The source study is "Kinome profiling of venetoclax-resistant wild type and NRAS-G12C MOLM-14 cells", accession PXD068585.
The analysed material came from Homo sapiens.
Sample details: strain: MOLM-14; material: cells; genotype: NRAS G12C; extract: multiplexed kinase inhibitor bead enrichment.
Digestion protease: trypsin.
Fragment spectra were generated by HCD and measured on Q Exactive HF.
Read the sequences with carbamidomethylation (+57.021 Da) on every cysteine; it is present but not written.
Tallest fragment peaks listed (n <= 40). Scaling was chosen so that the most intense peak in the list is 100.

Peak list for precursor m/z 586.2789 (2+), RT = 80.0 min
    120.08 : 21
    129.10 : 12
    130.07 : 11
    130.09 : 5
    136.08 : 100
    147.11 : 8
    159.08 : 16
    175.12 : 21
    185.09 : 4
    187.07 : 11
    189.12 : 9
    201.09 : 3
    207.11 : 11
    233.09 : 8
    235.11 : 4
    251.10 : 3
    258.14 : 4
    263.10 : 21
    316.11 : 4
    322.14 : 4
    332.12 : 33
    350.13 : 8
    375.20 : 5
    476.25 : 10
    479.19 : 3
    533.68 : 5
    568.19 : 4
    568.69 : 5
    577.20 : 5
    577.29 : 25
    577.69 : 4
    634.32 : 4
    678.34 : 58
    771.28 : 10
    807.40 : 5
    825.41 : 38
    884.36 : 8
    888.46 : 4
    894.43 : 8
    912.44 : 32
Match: DPEEQGDIVVA (65%)
Observed mass: 1170.543 Da
Fragment ions:
185.09	a2
189.12	y2
771.28	b7
884.36	b8